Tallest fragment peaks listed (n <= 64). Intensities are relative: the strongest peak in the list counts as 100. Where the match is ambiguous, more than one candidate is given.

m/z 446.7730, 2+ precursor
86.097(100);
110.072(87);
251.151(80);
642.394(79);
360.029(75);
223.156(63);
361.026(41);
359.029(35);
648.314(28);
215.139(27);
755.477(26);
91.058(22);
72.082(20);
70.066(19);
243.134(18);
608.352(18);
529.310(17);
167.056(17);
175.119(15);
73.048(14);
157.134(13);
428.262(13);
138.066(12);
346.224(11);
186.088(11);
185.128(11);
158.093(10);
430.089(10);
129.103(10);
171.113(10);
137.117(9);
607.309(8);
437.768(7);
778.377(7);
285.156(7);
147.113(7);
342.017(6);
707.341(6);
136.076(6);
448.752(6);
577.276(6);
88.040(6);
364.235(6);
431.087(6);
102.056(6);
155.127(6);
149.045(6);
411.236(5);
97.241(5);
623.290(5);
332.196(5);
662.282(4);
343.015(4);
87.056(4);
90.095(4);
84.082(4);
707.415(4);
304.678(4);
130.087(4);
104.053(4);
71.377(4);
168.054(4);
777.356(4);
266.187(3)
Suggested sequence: HLLTPGVR
ID confidence: 99%
PTMs: none
Explained intensity: 54%
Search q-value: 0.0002
Measured neutral mass: 891.531 Da
Order not shown by the fragments: P5-V7
Annotation: 86.097 -> Imm-L/I, 110.072 -> Imm-H, 251.151 -> b2, 642.394 -> y6, 223.156 -> a2, 215.139 -> int. LT, 755.477 -> y7, 72.082 -> Imm-V, 70.066 -> Imm-P, 529.310 -> y5, 175.119 -> y1, 428.262 -> y4, 346.224 -> b3-H2O, 158.093 -> y1-NH3, 437.768 -> precursor-H2O++, 364.235 -> b3, 411.236 -> y4-NH3

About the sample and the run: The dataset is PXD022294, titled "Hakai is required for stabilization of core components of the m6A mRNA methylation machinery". Organism of origin: Drosophila melanogaster. Sample details: strain: S2R+; material: cells; silac mix: Hakai knockdown (heavy) vs lacZ control knockdown (light), forward. Proteins were proteolysed with trypsin. Data were collected with HCD fragmentation on Q Exactive Plus.